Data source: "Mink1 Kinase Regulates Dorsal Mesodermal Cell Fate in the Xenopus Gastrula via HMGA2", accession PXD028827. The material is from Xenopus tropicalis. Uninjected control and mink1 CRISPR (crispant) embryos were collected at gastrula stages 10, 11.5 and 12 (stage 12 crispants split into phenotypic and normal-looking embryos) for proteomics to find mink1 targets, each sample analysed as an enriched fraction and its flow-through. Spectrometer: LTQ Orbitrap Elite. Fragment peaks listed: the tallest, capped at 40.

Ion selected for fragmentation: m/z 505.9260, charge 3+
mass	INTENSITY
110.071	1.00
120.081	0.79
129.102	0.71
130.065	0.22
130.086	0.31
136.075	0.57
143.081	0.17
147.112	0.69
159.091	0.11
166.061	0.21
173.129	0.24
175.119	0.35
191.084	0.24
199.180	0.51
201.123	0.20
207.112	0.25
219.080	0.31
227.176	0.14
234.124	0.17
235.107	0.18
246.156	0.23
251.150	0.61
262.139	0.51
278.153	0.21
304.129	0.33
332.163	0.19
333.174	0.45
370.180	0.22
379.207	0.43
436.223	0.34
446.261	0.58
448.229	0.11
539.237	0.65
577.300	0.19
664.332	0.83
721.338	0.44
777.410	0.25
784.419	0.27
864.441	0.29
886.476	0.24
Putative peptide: IHQC(+57.02)ISISMLADK - 99%
Modifications: carbamidomethylation on C4 | Elemental formula: C64H110N18O20S2 | Matched intensity: 63% | Protein: Eukaryotic translation initiation factor 3 subunit E (eif3e, Q6P7L9) | Precursor neutral mass: 1514.756 Da
Assigned peaks:
H immonium: 110.071
y1-H2O: 129.102
y1-NH3: 130.086
y1: 147.112
internal IS-CO: 173.129
internal SM-CO: 191.084
internal IS: 201.123
internal SM: 219.080
b2: 251.150
y2: 262.139
internal ISM: 332.163
y3: 333.174
b6++: 370.180
b3: 379.207
y4: 446.261
b4: 539.237
y5: 577.300
y6: 664.332
b6-H2O: 721.338
y7: 777.410
y8: 864.441